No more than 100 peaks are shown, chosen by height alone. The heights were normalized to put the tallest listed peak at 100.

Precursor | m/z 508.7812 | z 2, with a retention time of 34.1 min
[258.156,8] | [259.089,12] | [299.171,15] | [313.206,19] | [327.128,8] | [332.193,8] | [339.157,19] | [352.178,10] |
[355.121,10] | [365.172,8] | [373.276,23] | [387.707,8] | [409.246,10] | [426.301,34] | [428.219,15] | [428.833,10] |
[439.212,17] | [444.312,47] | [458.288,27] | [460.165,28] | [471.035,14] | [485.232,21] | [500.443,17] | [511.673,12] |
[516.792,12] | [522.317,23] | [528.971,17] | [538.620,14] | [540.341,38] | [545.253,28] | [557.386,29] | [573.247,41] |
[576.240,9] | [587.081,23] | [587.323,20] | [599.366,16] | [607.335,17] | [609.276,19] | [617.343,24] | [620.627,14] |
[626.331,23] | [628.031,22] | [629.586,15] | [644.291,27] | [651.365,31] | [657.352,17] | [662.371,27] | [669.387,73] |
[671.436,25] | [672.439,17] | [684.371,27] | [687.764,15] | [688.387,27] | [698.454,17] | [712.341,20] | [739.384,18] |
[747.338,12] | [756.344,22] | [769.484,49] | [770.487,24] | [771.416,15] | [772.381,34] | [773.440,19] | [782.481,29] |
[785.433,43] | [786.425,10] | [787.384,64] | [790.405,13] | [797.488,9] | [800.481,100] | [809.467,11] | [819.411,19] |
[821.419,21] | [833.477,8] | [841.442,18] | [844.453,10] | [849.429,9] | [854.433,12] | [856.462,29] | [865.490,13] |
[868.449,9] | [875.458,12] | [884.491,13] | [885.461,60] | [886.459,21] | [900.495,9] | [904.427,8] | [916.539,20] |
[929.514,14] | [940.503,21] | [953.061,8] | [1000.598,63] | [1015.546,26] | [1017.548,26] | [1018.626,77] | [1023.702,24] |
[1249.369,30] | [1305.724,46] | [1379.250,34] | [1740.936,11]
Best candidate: SEENLAKLI - 0.99
Mods: none
Chemical formula: C44H77N11O16
Monoisotopic mass: 1015.5550 Da
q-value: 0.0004
Protein match: Syntaxin-binding protein 2 (STXBP2, Q15833)
Residues: 418-426
Peaks accounted for: y7 at 800.481; b8 at 885.461; y4 at 444.312; b5 at 573.247; y4-H2O at 426.301; b7 at 772.381; y5 at 557.386; y7-H2O at 782.481; b4 at 460.165; a5 at 545.253; b6 at 644.291; y6 at 671.436; y3 at 373.276; b8 iso1 at 886.459; y6 iso1 at 672.439; int. NLA at 299.171; y8 at 929.514; b8-NH3 at 868.449

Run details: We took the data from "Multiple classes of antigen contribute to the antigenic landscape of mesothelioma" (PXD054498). Taxon: Homo sapiens. Protease digestion: not performed. Tandem mass spectra were obtained on Bruker Daltonics timsTOF series.